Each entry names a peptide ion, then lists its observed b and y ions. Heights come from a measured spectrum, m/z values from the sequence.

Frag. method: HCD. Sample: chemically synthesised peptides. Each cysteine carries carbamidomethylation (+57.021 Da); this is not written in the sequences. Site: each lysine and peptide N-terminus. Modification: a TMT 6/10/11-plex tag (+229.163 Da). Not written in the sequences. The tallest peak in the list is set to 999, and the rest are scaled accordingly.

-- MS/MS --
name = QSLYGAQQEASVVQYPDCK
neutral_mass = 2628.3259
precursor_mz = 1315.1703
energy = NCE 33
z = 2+
m/z,INTENSITY,ion
358.23,170,b(1)
376.28,151,y(1)
445.26,189,b(2)
536.31,641,y(2)
558.34,264,b(3)
651.33,38,y(3)
721.41,283,b(4)
748.39,999,y(4)
778.43,132,b(5)
849.47,207,b(6)
911.45,358,y(5)
977.53,151,b(7)
1039.51,189,y(6)
1105.58,75,b(8)
1138.58,151,y(7)
1234.63,113,b(9)
1237.64,38,y(8)
1305.66,75,b(10)
1324.68,57,y(9)
1392.70,57,b(11)
1395.71,57,y(10)
1491.76,57,b(12)
1524.76,38,y(11)
1590.83,57,b(13)
1718.89,19,b(14)

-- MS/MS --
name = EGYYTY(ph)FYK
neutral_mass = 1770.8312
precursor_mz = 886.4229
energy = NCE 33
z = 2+
m/z,INTENSITY,ion
359.21,859,b(1)
376.28,999,y(1)
416.23,390,b(2)
539.34,410,y(2)
579.30,749,b(3)
686.41,380,y(3)
742.36,470,b(4)
843.41,250,b(5)
929.44,250,y(4)
1030.48,400,y(5)
1086.44,190,b(6)
1193.55,380,y(6)
1233.51,220,b(7)
1356.61,110,y(7)
1396.57,260,b(8)
1413.63,370,y(8)

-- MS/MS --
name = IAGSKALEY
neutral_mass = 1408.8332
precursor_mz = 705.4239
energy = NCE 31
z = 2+
m/z,INTENSITY,ion
343.25,330,b(1)
414.29,170,b(2)
458.31,140,b(5)++
471.31,50,b(3)
493.82,270,b(6)++
550.37,500,b(7)++
558.34,40,b(4)
614.89,999,b(8)++
852.50,40,y(5)
939.53,40,y(6)
986.64,10,b(6)
996.56,190,y(7)
1067.59,420,y(8)

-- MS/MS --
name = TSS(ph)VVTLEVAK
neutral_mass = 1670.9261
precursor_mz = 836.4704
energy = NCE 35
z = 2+
m/z,INTENSITY,ion
331.22,390,b(1)
376.28,999,y(1)
418.25,280,b(2)
447.31,619,y(2)
546.38,460,y(3)
675.42,340,y(4)
783.39,120,b(5)
788.51,310,y(5)
889.56,400,y(6)
988.62,260,y(7)
1087.69,120,y(8)

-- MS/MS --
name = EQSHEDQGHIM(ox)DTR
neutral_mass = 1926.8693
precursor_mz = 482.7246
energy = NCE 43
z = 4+
m/z,INTENSITY,ion
175.12,110,y(1)
276.17,999,y(2)
356.18,120,b(4)++
359.21,180,b(1)
391.19,70,y(3)
420.71,110,b(5)++
426.53,10,b(9)+++
478.22,240,b(6)++
487.27,220,b(2)
538.23,50,y(4)
542.25,70,b(7)++
570.76,140,b(8)++
574.30,240,b(3)
651.31,20,y(5)
711.36,40,b(4)
840.40,20,b(5)
955.43,30,b(6)
1140.51,20,b(8)

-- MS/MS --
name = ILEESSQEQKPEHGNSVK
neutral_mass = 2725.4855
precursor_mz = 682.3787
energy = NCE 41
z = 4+
m/z,INTENSITY,ion
343.25,579,b(1)
376.28,999,y(1)
435.75,380,y(6)++
456.34,420,b(2)
475.34,360,y(2)
548.80,210,y(8)++
562.38,500,y(3)
585.38,869,b(3)
676.42,480,y(4)
714.42,709,b(4)
727.43,140,y(9)++
733.44,939,y(5)
801.46,460,b(5)
815.96,330,b(10)++
870.50,310,y(6)
888.49,180,b(6)
1096.59,170,y(8)

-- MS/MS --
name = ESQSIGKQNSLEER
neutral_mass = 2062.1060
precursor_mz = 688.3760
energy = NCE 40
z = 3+
m/z,INTENSITY,ion
175.12,999,y(1)
304.16,979,y(2)
359.21,450,b(1)
433.20,80,y(3)
446.24,210,b(2)
574.30,320,b(3)
594.85,230,b(7)++
616.84,40,y(8)++
645.35,170,y(9)++
658.88,150,b(8)++
661.34,480,b(4)
701.90,120,y(10)++
715.90,230,b(9)++
745.41,280,y(11)++
747.36,130,y(6)
759.42,260,b(10)++
774.42,180,b(5)
809.44,50,y(12)++
815.96,100,b(11)++
831.44,110,b(6)
852.96,220,y(13)++
875.42,140,y(7)
880.48,180,b(12)++
945.00,230,b(13)++
1232.68,20,y(8)
1289.70,100,y(9)
1402.79,30,y(10)
1489.82,30,y(11)
1704.91,10,y(13)

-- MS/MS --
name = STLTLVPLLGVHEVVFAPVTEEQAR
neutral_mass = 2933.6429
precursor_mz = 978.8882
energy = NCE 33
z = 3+
m/z,INTENSITY,ion
175.12,70,y(1)
632.38,60,b(4)
730.96,460,b(12)++
745.47,200,b(5)
795.48,999,b(13)++
806.41,200,y(14)++
844.53,699,b(6)
845.01,619,b(14)++
894.55,519,b(15)++
929.47,519,y(8)
968.08,220,b(16)++
1000.51,260,y(9)
1003.60,160,b(17)++
1046.07,120,y(19)++
1054.67,100,b(8)
1147.57,390,y(10)
1224.78,70,b(10)
1246.64,290,y(11)
1323.84,140,b(11)
1345.71,230,y(12)

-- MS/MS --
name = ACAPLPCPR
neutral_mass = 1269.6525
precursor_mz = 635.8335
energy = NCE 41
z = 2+
m/z,INTENSITY,ion
175.12,200,y(1)
272.17,310,y(2)
301.21,350,b(1)
432.20,30,y(3)
461.24,559,b(2)
529.26,330,y(4)
532.28,999,b(3)
629.33,260,b(4)
642.34,50,y(5)
739.39,460,y(6)
742.41,729,b(5)
810.43,200,y(7)
970.46,270,y(8)
999.50,70,b(7)